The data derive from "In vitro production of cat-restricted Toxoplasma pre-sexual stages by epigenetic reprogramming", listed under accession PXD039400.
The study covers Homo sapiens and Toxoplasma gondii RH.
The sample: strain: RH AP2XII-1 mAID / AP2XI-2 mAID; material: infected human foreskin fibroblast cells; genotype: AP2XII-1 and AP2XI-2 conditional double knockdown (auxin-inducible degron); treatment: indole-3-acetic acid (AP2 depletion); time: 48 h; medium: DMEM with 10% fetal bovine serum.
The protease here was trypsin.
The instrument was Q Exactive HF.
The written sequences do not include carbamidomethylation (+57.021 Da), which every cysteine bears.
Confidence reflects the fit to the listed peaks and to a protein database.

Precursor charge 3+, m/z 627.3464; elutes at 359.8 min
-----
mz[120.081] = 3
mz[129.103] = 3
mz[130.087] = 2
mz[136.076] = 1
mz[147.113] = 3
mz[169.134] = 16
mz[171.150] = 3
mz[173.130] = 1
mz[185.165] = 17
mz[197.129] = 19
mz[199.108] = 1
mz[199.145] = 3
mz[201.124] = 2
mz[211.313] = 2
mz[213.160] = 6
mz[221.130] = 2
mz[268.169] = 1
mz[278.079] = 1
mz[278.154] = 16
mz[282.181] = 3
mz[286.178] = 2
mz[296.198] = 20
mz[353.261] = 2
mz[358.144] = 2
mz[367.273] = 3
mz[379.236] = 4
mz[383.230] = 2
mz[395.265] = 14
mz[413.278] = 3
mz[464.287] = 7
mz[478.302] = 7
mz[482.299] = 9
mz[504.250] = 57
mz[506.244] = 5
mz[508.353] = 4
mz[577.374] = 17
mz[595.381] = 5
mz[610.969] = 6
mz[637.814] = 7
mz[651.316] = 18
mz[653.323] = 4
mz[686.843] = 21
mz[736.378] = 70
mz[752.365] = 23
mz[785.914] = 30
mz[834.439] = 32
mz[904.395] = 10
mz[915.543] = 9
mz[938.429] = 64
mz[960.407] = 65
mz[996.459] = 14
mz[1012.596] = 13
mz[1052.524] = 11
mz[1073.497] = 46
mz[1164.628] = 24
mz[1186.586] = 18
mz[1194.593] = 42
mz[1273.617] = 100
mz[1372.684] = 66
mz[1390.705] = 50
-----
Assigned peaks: y1 +K (147.11); y2 +M (278.15); y4 +PE (504.25); y5 +F (651.32); y6 +T (752.37); y8 +GE(+21.98) (960.41); y9 +L (1073.50); y10 +L (1186.59); y11 +S (1273.62); y12 +V (1372.68); y12++ (686.84); y13++ +V (736.38); y14++ +V (785.91); y15++ +P (834.44); b2 +LV (213.16); b5 +PVV (508.35); y1-H2O (129.10); y1-NH3 (130.09); a2 (185.17); internal VP-CO (169.13); internal VV-CO (171.15); internal SL-CO (173.13); internal VP (197.13); internal VV (199.15); internal SL (201.12); internal VVS-H2O (268.17); internal VVS (286.18); internal VPV (296.20); internal PEM (358.14); internal VPVV (395.27); internal VSLL (413.28); internal PVVVS (482.30); internal PVVVSL (595.38); imm(F) (120.08)
Best candidate: LVPVVVSLLGETFPEMK + a sodium ion in place of a proton (+21.982 Da) (site open)
Match probability: 90%
Competing matches: -